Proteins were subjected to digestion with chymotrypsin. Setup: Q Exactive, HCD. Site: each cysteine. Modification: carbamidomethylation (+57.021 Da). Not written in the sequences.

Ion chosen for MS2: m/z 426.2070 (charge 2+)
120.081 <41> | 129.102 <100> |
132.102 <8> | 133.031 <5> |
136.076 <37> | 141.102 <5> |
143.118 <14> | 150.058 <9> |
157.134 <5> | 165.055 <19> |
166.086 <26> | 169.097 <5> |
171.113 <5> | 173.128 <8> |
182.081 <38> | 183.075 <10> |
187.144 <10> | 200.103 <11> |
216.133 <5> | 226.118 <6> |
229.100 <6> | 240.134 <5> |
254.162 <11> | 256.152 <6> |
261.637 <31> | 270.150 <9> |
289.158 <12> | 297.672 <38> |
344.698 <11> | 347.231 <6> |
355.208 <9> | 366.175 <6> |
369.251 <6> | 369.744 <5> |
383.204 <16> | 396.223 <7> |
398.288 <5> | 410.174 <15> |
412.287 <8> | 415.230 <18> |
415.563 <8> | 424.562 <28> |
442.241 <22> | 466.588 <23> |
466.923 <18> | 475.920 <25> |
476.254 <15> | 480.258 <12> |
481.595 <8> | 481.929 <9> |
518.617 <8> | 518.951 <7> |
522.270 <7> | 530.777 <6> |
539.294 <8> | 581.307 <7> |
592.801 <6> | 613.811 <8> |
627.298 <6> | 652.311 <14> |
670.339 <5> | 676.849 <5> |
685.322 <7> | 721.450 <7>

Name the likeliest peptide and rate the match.
AQKNPMY [0.95]

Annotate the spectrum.
imm Y = 136.076, y1 = 182.081, b2-NH3 = 183.075, b2 = 200.103, b5-NH3++ = 261.637, b5++ = 270.150, y3 = 410.174, b4 = 442.241, b5-NH3 = 522.270, b5 = 539.294, y5 = 652.311, b6 = 670.339

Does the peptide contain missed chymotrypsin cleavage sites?
None present.

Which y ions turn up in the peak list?
y1, y3 and y5.

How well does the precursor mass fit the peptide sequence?
The m/z calculates to 426.2076, so the error is -1.5 ppm.

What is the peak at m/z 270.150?
mz=270.150; ion=b5++; description=the first 5 residues (AQKNP), charge 2+